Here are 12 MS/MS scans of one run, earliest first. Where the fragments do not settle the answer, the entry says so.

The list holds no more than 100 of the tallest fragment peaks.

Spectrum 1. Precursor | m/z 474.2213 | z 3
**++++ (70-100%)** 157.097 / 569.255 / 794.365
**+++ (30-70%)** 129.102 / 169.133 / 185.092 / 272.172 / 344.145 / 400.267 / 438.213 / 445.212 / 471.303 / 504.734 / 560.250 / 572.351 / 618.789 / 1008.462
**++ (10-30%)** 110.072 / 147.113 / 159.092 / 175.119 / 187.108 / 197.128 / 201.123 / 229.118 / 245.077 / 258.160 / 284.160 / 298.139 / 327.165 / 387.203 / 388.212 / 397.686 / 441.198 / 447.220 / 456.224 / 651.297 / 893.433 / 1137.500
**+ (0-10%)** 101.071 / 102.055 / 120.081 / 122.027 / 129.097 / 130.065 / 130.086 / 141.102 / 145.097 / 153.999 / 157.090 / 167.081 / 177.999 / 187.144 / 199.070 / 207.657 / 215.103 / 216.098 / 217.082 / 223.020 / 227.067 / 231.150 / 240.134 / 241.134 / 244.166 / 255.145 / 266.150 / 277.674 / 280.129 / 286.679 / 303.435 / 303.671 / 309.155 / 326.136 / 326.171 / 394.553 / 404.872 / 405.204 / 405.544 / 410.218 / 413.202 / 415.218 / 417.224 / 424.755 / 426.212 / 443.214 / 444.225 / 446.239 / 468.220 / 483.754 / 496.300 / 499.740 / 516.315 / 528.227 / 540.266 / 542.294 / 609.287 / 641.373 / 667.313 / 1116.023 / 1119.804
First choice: SPVEDVC(cys)TAKPR (90%)
Modified residues: cysteinylation on C7; Chemical formula: C57H97N17O21S2; Protein match: Antithrombin-III (SERPINC1, P41361); Position in protein: 35-46; Taxon: Bos taurus
Fragment matches: 102.06 -> Imm-E, 157.10 -> a2, 167.08 -> b2-H2O, 169.13 -> int(PV-CO), 175.12 -> y1, 185.09 -> b2, 187.11 -> int(DV-CO), 197.13 -> int(PV), 201.12 -> int(VE-CO), 215.10 -> int(DV), 217.08 -> int(ED-CO), 227.07 -> int(ED-H2O), 229.12 -> int(VE), 245.08 -> int(ED), 255.15 -> y2-NH3, 266.15 -> b3-H2O, 272.17 -> y2, 277.67 -> y5-H2O++, 284.16 -> b3, 286.68 -> y5++, 326.14 -> int(VED-H2O), 326.17 -> int(PVE), 344.15 -> int(VED), 397.69 -> y6++, 400.27 -> y3, 413.20 -> b4, 438.21 -> y7-H2O++, 441.20 -> int(PVED), 443.21 -> int(VEDV), 445.21 -> y11+++, 447.22 -> y7++, 468.22 -> p-H2O+++, 471.30 -> y4, 504.73 -> y8++, 528.23 -> b5, 540.27 -> int(PVEDV), 560.25 -> y9-H2O++, 569.26 -> y9++, 572.35 -> y5, 609.29 -> b6-H2O, 618.79 -> y10++, 667.31 -> y11++, 794.37 -> y6, 893.43 -> y7, 1008.46 -> y8, 1137.50 -> y9

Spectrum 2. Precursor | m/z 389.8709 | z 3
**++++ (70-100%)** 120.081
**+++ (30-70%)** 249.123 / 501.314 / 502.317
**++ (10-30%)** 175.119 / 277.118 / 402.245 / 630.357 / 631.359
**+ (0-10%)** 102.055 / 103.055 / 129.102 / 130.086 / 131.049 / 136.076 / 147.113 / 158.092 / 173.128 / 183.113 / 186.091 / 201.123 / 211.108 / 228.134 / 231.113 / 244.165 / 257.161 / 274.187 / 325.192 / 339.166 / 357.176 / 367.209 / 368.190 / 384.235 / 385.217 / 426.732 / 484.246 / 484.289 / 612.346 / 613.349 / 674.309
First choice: SLN(deam)SDRVTFK (50%)
Fragment matches: 120.08 -> Imm-F, 129.10 -> y1-H2O, 130.09 -> y1-NH3, 147.11 -> y1, 173.13 -> a2, 183.11 -> b2-H2O, 201.12 -> b2, 426.73 -> y7++, 484.25 -> y8++, 674.31 -> b6

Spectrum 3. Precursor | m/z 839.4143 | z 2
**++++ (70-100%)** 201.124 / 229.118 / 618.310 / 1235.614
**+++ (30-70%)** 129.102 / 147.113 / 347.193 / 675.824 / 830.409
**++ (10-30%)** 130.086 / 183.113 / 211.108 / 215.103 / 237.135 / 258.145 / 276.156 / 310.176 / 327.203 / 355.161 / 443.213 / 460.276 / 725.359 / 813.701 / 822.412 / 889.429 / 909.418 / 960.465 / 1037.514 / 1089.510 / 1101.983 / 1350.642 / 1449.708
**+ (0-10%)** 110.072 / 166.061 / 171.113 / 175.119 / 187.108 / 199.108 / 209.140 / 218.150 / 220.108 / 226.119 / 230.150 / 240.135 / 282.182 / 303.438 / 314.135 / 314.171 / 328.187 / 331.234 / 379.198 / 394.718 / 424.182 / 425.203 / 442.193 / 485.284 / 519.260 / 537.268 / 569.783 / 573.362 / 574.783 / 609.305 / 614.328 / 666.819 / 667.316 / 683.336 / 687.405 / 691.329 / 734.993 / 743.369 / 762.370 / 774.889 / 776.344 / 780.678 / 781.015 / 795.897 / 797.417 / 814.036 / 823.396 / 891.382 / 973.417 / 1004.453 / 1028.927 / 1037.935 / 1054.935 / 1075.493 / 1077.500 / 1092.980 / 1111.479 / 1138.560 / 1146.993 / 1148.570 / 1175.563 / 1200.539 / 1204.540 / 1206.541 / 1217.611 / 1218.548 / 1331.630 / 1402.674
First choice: EVVDPTKC(cys)NLLAEK (90%)
Modified residues: cysteinylation on C8; Chemical formula: C70H120N18O25S2; Protein match: Alpha-2-HS-glycoprotein (AHSG, P12763); Position in protein: 212-225; Taxon: Bos taurus
Fragment matches: 129.10 -> y1-H2O, 130.09 -> y1-NH3, 147.11 -> y1, 171.11 -> int(PT-CO), 187.11 -> int(VD-CO), 199.11 -> int(PT), 201.12 -> a2, 211.11 -> b2-H2O, 215.10 -> int(VD), 229.12 -> b2, 230.15 -> int(TK), 258.15 -> y2-H2O, 276.16 -> y2, 310.18 -> b3-H2O, 314.14 -> int(DPT), 314.17 -> int(VVD), 327.20 -> int(PTK), 328.19 -> b3, 347.19 -> y3, 425.20 -> b4-H2O, 443.21 -> b4, 460.28 -> y4, 519.26 -> y8++, 569.78 -> y9++, 573.36 -> y5, 609.31 -> y10-H2O++, 618.31 -> y10++, 666.82 -> y11-H2O++, 667.32 -> y11-NH3++, 675.82 -> y11++, 687.41 -> y6, 725.36 -> y12++, 774.89 -> y13++, 776.34 -> int(PTKC(cys)NL), 830.41 -> p-H2O++, 909.42 -> y7, 973.42 -> b8-H2O, 1037.51 -> y8, 1138.56 -> y9, 1200.54 -> b10-H2O, 1217.61 -> y10-H2O, 1218.55 -> b10, 1235.61 -> y10, 1331.63 -> b11, 1350.64 -> y11, 1402.67 -> b12, 1449.71 -> y12

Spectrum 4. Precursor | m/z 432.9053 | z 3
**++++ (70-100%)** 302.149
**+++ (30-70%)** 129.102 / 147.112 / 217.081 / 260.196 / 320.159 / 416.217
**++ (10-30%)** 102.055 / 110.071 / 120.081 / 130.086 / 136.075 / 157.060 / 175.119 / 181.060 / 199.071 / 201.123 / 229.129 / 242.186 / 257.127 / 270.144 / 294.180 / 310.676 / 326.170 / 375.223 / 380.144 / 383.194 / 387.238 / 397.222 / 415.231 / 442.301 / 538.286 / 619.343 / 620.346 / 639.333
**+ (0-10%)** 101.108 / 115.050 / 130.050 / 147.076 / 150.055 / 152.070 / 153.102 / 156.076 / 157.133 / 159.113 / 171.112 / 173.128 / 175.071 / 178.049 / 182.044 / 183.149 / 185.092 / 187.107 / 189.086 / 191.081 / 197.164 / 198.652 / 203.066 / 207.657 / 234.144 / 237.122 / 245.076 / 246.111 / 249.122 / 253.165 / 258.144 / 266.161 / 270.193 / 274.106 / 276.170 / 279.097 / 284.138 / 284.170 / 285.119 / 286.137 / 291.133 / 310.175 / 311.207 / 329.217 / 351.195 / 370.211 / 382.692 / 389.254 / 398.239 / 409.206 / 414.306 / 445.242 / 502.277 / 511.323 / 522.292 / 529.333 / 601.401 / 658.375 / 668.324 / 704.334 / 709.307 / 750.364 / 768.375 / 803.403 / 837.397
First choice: KLSISETYDLK (99%)
Modified residues: none; Chemical formula: C58H97N13O20; Protein match: Alpha-1-antiproteinase (SERPINA1, P34955); Position in protein: 312-322; Taxon: Bos taurus; Cleavage: one end was not made by the enzyme
Fragment matches: 101.11 -> a1, 102.06 -> Imm-E, 129.10 -> y1-H2O, 130.09 -> y1-NH3, 136.08 -> Imm-Y, 147.11 -> y1, 242.19 -> b2, 260.20 -> y2, 311.21 -> b3-H2O, 329.22 -> b3, 375.22 -> y3, 414.31 -> a4, 442.30 -> b4, 511.32 -> b5-H2O, 529.33 -> b5, 538.29 -> y4, 639.33 -> y5, 658.38 -> b6, 750.36 -> y6-H2O, 768.38 -> y6, 837.40 -> y7-H2O

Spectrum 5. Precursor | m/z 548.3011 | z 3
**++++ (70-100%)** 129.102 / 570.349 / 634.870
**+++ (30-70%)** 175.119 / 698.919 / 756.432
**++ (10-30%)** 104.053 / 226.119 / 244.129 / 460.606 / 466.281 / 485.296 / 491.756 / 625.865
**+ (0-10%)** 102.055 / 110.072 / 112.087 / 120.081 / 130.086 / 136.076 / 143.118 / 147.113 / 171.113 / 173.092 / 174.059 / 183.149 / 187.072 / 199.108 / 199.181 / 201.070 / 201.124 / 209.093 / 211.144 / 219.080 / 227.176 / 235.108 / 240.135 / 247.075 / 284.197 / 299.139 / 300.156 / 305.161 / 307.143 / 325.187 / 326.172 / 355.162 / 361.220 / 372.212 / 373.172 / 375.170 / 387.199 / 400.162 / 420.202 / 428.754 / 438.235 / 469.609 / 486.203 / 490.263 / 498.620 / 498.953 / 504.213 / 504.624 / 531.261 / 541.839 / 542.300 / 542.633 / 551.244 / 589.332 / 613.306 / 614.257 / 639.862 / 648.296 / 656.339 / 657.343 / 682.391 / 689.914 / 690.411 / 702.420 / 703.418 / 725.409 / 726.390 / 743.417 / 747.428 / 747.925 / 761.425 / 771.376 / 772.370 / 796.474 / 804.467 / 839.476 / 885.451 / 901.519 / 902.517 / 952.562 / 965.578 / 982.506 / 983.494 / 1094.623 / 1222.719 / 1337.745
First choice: MDKEGLLLLSRPDR (99%)
Modified residues: none; Chemical formula: C70H123N21O22S; Protein match: Inter-alpha-trypsin inhibitor heavy chain H4 (ITIH4, Q3T052); Position in protein: 815-828; Taxon: Bos taurus; Cleavage: one end was not made by the enzyme
Fragment matches: 102.06 -> Imm-E, 104.05 -> Imm-M, 112.09 -> Imm-R-NH3, 143.12 -> int(GL-CO), 171.11 -> int(GL), 175.12 -> y1, 187.07 -> int(EG), 199.18 -> int(LL-CO), 201.12 -> int(LS), 219.08 -> a2, 227.18 -> int(LL), 244.13 -> int(DK), 247.08 -> b2, 284.20 -> int(GLL), 300.16 -> int(EGL), 355.16 -> int(DKE-H2O), 372.21 -> y6++, 373.17 -> int(DKE), 375.17 -> b3, 387.20 -> y3, 428.75 -> y7++, 466.28 -> y12+++, 485.30 -> y8++, 486.20 -> b4-H2O, 504.21 -> b4, 504.62 -> y13+++, 541.84 -> y9++, 542.30 -> p-H2O+++, 542.63 -> p-NH3+++, 570.35 -> y10++, 613.31 -> y5-NH3, 625.87 -> y11-H2O++, 634.87 -> y11++, 689.91 -> y12-H2O++, 690.41 -> y12-NH3++, 698.92 -> y12++, 725.41 -> y6-H2O, 726.39 -> y6-NH3, 743.42 -> y6, 747.43 -> y13-H2O++, 747.93 -> y13-NH3++, 756.43 -> y13++, 839.48 -> y7-NH3, 952.56 -> y8-NH3

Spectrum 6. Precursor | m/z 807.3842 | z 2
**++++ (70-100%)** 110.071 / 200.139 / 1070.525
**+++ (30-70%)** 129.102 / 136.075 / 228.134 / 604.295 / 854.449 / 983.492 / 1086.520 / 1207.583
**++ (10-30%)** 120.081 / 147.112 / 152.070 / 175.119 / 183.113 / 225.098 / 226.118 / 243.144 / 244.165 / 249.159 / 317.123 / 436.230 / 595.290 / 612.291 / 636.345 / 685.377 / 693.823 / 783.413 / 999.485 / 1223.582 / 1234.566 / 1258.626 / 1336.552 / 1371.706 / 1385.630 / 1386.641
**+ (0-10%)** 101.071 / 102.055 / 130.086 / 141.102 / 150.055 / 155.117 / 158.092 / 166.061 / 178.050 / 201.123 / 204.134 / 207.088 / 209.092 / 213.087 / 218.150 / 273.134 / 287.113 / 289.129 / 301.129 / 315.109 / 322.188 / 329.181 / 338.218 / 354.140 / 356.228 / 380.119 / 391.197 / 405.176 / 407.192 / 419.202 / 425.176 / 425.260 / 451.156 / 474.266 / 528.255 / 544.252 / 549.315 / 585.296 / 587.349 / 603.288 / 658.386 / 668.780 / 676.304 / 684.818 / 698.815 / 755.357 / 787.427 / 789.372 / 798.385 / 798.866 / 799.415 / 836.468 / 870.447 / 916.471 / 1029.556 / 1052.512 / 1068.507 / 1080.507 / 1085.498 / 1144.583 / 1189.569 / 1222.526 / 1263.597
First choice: NLYH(ox)SEAFSINFR (60%)
Fragment matches: 102.06 -> Imm-E, 110.07 -> Imm-H, 120.08 -> Imm-F, 136.08 -> Imm-Y, 158.09 -> y1-NH3, 175.12 -> y1, 183.11 -> int(SI-H2O), 200.14 -> a2, 201.12 -> int(SI), 228.13 -> b2, 289.13 -> int(YH(ox)-CO), 317.12 -> int(YH(ox)), 322.19 -> y2, 391.20 -> b3, 419.20 -> y3-NH3, 436.23 -> y3, 544.25 -> b4, 549.32 -> y4, 603.29 -> y10-H2O++, 612.29 -> y10++, 636.35 -> y5, 684.82 -> y11-H2O++, 693.82 -> y11++, 783.41 -> y6, 798.39 -> p-H2O++, 854.45 -> y7, 983.49 -> y8, 1052.51 -> y9-H2O, 1070.53 -> y9, 1223.58 -> y10, 1386.64 -> y11

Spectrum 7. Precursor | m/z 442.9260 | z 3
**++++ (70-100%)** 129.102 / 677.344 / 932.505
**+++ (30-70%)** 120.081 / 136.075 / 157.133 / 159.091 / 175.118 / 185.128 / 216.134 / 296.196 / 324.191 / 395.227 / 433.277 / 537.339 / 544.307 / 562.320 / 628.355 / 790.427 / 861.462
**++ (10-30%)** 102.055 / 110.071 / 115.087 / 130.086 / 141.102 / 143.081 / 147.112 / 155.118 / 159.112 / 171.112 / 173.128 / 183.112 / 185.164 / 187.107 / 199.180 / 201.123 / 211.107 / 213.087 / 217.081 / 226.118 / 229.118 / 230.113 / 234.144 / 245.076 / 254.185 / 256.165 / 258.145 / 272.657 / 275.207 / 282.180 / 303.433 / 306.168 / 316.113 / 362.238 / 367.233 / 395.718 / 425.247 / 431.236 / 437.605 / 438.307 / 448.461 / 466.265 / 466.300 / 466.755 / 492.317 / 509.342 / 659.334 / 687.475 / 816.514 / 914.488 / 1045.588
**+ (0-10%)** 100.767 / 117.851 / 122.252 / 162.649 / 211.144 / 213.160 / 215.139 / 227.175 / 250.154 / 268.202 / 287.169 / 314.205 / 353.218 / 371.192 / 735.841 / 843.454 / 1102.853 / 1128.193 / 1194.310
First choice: VS(-h2o)ILAAIDEASKK (45%)
Fragment matches: 102.06 -> Imm-E, 129.10 -> y1-H2O, 130.09 -> y1-NH3, 141.10 -> a2, 147.11 -> y1, 254.19 -> a3, 256.17 -> int(LAA), 272.66 -> y5-H2O++, 275.21 -> y2, 282.18 -> b3, 287.17 -> int(ASK), 296.20 -> int(S(-h2o)IL), 316.11 -> int(DEA), 362.24 -> y3, 367.23 -> int(S(-h2o)ILA), 371.19 -> int(AAID), 395.72 -> y7++, 431.24 -> y8++, 433.28 -> y4, 438.31 -> a5, 466.30 -> b5, 466.76 -> y9++, 509.34 -> a6, 537.34 -> b6, 544.31 -> y5-H2O, 562.32 -> y5, 659.33 -> y6-H2O, 677.34 -> y6, 790.43 -> y7, 843.45 -> y8-H2O, 861.46 -> y8, 914.49 -> y9-H2O, 932.51 -> y9, 1045.59 -> y10

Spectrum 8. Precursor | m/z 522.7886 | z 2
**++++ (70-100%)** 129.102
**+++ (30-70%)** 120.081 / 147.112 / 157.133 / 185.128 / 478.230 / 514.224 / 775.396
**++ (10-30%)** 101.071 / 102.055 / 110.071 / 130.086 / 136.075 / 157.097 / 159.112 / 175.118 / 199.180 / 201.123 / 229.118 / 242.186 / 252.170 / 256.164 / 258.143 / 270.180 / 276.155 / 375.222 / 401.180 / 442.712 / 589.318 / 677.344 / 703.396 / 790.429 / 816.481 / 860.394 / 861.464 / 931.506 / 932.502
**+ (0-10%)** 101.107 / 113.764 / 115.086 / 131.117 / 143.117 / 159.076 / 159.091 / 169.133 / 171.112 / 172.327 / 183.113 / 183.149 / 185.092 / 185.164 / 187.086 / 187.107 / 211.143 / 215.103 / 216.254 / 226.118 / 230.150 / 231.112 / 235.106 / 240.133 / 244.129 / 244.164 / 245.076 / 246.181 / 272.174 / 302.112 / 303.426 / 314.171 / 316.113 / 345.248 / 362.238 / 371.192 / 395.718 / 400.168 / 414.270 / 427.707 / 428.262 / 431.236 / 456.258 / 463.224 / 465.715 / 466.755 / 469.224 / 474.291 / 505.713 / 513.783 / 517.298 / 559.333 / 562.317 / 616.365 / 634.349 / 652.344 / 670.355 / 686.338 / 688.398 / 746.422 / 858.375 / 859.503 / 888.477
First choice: (fo)-KIWDVVEK (70%); or K(fo)IWDVVEK (20%)
The doubt is over which residue is modified.
Fragment matches under the best match: 101.11 -> Imm-K, 102.06 -> Imm-E, 129.10 -> a1, 130.09 -> y1-NH3, 147.11 -> y1, 157.10 -> b1, 159.09 -> Imm-W, 242.19 -> a2, 252.17 -> b2-H2O, 258.14 -> y2-H2O, 270.18 -> b2, 276.16 -> y2, 314.17 -> int(DVV), 375.22 -> y3, 401.18 -> int(WDV), 428.26 -> a3, 456.26 -> b3, 474.29 -> y4, 513.78 -> p-H2O++, 589.32 -> y5, 652.34 -> b5-H2O, 670.36 -> b5, 775.40 -> y6, 888.48 -> y7

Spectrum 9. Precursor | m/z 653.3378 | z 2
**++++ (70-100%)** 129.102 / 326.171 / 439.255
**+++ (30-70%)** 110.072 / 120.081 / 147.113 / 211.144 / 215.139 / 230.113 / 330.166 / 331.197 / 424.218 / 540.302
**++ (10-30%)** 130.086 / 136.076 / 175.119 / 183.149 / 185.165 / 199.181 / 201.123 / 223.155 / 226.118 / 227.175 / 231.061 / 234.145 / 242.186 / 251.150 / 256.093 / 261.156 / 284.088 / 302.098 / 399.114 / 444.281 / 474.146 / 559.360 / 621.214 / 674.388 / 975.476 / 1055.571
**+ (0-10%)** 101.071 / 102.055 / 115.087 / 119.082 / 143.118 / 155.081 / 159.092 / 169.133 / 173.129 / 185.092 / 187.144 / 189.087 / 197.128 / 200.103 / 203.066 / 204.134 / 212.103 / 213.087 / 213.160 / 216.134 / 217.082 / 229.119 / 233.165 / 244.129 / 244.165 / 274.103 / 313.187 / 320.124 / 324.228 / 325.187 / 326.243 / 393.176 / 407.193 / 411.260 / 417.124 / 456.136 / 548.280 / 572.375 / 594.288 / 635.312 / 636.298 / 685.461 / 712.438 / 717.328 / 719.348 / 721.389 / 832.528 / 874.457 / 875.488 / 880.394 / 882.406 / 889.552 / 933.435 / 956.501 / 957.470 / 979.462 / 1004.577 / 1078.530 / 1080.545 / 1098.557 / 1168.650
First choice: DS(fo)ADGFLKIPSK (45%); or (fo)-DSADGFLKIPSK (40%)
The doubt is over which residue is modified.
Protein match: Serotransferrin (TF, Q29443); Position in protein: 320-331; Taxon: Bos taurus
Fragment matches under the best match: 120.08 -> Imm-F, 129.10 -> y1-H2O, 130.09 -> y1-NH3, 147.11 -> y1, 203.07 -> a2, 216.13 -> y2-H2O, 231.06 -> b2, 234.15 -> y2, 274.10 -> a3, 284.09 -> b3-H2O, 302.10 -> b3, 313.19 -> y3-H2O, 320.12 -> int(DGF), 331.20 -> y3, 399.11 -> b4-H2O, 417.12 -> b4, 444.28 -> y4, 456.14 -> b5-H2O, 474.15 -> b5, 572.38 -> y5, 621.21 -> b6, 685.46 -> y6, 832.53 -> y7, 889.55 -> y8, 957.47 -> b9-H2O, 975.48 -> b9, 1004.58 -> y9

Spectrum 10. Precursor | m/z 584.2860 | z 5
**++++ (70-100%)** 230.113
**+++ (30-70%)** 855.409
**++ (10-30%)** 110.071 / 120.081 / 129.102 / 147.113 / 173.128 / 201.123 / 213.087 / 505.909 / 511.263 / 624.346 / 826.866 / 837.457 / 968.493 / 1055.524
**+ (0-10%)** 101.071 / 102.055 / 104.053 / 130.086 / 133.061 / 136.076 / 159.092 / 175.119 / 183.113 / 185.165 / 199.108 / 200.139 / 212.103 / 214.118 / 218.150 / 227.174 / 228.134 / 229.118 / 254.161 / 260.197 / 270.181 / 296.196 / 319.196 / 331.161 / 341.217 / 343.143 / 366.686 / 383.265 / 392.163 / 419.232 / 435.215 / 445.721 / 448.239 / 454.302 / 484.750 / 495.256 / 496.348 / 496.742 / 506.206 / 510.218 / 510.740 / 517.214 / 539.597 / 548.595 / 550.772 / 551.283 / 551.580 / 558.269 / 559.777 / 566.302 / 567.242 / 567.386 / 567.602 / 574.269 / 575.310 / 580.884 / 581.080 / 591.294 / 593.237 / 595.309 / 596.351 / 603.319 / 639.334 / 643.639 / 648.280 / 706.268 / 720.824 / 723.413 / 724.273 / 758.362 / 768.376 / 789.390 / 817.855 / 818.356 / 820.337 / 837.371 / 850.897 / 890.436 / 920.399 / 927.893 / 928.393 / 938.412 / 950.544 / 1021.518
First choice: RPQELVNLLSDPDQGVEVTGHFETAK, carrying a calcium ion in place of two protons (+37.947 Da) at an undetermined site (90%)
Protein match: Inter-alpha-trypsin inhibitor heavy chain H4 (ITIH4, Q3T052); Position in protein: 738-763; Taxon: Bos taurus
Fragment matches: 101.07 -> Imm-Q, 102.06 -> Imm-E, 110.07 -> Imm-H, 120.08 -> Imm-F, 129.10 -> y1-H2O, 130.09 -> y1-NH3, 147.11 -> y1, 200.14 -> y2-H2O, 201.12 -> y2-NH3, 218.15 -> y2, 254.16 -> b2, 319.20 -> y3, 341.22 -> int(NLL), 366.69 -> y6++, 419.23 -> b7++, 445.72 -> y8++, 448.24 -> y4, 495.26 -> y9++, 511.26 -> b4, 550.77 -> y10-H2O++, 551.58 -> y15+++, 559.78 -> y10++, 580.88 -> p-NH3^5, 581.08 -> p-NH3^5 isotope, 595.31 -> y5, 596.35 -> a5, 624.35 -> b5, 723.41 -> b6, 758.36 -> b13++, 789.39 -> y7, 817.86 -> y15-H2O++, 818.36 -> y15-NH3++, 826.87 -> y15++, 837.46 -> b7, 850.90 -> b15++, 890.44 -> y8, 927.89 -> y17++, 928.39 -> y17++ isotope, 950.54 -> b8

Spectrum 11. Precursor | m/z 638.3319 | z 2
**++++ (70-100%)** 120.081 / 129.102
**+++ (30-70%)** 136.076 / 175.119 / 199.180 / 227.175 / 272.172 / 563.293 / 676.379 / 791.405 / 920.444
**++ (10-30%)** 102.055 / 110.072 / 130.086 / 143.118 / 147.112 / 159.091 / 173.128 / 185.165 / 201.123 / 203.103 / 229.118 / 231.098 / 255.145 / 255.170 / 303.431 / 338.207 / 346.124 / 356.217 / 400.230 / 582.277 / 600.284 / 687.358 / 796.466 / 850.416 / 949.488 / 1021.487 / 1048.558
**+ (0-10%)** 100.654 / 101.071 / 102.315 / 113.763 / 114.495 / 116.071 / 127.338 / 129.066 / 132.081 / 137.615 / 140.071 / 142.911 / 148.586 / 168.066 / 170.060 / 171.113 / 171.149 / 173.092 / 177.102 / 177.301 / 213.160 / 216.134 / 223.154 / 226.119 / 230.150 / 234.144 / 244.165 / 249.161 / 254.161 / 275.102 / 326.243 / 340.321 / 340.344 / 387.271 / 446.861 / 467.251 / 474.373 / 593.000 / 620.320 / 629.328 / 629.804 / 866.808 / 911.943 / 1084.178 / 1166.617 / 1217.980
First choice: (fo)-LLTEDIYQPR (85%)
Modified residues: formylation on the N-terminus; Chemical formula: C57H90N14O19; Protein match: Alpha-2-macroglobulin (A2M, Q7SIH1); Position in protein: 1228-1237; Taxon: Bos taurus
Fragment matches: 101.07 -> Imm-Q, 102.06 -> Imm-E, 136.08 -> Imm-Y, 175.12 -> y1, 227.18 -> a2, 254.16 -> y2-H2O, 255.15 -> y2-NH3, 255.17 -> b2, 272.17 -> y2, 338.21 -> b3-H2O, 346.12 -> int(TED), 356.22 -> b3, 400.23 -> y3, 467.25 -> b4-H2O, 563.29 -> y4, 582.28 -> b5-H2O, 600.28 -> b5, 629.33 -> p-H2O++, 676.38 -> y5, 791.41 -> y6, 920.44 -> y7, 1021.49 -> y8

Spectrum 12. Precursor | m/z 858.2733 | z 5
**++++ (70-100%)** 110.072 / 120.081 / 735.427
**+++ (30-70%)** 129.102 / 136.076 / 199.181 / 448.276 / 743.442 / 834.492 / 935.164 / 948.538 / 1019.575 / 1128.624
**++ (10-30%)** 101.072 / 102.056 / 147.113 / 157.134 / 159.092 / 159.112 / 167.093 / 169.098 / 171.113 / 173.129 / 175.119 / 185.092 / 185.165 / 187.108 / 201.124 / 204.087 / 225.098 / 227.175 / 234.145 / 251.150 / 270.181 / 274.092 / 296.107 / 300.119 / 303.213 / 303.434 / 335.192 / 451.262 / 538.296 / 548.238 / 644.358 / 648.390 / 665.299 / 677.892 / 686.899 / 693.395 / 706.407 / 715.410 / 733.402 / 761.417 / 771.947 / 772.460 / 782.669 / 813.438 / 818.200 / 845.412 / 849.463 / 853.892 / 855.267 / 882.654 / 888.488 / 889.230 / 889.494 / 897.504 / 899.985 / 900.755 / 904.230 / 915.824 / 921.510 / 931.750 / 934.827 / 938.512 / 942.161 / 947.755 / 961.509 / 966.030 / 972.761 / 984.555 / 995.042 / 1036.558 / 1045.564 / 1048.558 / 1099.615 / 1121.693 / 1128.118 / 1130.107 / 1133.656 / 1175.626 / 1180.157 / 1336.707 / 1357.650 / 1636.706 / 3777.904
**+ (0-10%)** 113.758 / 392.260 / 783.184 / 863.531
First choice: LLSHSLLVTLASH(cam)LPSDFTPAVHASLDKFLANVSTVLTSK (60%); or LLSHSLLVTLASHLPSD(cam)FTPAVHASLDKFLANVSTVLTSK (10%)
The doubt is over which residue is modified.
Fragment matches under the best match: 110.07 -> Imm-H, 120.08 -> Imm-F, 129.10 -> y1-H2O, 147.11 -> y1, 159.09 -> y3-H2O++, 159.11 -> int(VS-CO), 169.10 -> int(PA), 171.11 -> int(AV), 173.13 -> int(LS-CO), 185.09 -> int(PS), 187.11 -> int(VS), 199.18 -> a2, 201.12 -> int(LS), 225.10 -> int(SH), 227.18 -> b2, 234.15 -> y2, 300.12 -> int(PSD), 335.19 -> y3, 448.28 -> y4, 451.26 -> b4, 538.30 -> b5, 548.24 -> int(PSDFT), 644.36 -> y18+++, 648.39 -> y6, 706.41 -> b13-H2O++, 715.41 -> b13++, 733.40 -> y21+++, 735.43 -> y7, 771.95 -> b14++, 834.49 -> y8, 863.53 -> b8, 888.49 -> y17-H2O++, 897.50 -> y17++, 915.82 -> y26+++, 921.51 -> b17++, 948.54 -> y9, 966.03 -> y18++, 995.04 -> b18++, 1019.58 -> y10, 1036.56 -> b19-H2O++, 1045.56 -> b19++, 1099.62 -> y21++

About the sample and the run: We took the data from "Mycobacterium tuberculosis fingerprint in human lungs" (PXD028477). The study's record names Homo sapiens and Mycobacterium tuberculosis H37Rv. Sample conditions: material: exhaled breath condensate; extract: total protein, trypsin digest. Digested with trypsin. MS used: Q Exactive HF-X.